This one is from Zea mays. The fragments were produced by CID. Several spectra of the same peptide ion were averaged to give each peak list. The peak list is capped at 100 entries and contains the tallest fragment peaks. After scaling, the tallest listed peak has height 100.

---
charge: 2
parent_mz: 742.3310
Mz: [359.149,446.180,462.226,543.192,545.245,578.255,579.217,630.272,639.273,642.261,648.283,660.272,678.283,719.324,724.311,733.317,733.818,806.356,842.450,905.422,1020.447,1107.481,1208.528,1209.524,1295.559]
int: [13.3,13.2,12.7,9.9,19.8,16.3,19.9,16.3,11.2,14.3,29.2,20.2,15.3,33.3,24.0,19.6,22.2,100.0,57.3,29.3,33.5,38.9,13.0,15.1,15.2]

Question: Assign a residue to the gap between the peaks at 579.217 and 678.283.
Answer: The residue matching the gap of 99.066 is valine (V), residue mass 99.068.

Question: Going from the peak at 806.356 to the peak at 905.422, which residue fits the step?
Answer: Difference 99.066, in line with valine (V) (residue mass 99.068).

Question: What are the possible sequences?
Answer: TSSTSDVSAADWEK, very strong

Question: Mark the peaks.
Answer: y7 (806.356); y10 (1107.481); y9 (1020.447); y6 (719.324); y8 (905.422); y5 (648.283); p-18^2+ 13C (733.818); b7-18 (660.272); b6 (579.217); p-18^2+ (733.317); y5-18 (630.272); b7 (678.283); y12 (1295.559); b4-18 (359.149); b5-18 (446.180); y3 (462.226); y12-18^2+ (639.273)

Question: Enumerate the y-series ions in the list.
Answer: y3, y5, y6, y7, y8, y9, y10 and y12.

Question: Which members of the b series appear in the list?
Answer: b6 and b7.

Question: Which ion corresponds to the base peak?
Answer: Identity of m/z 806.356: y7 - the last 7 residues (SAADWEK), charge 1+.

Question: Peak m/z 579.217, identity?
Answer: m/z 579.217 is assigned as b6, that is, the first 6 residues (TSSTSD), charge 1+.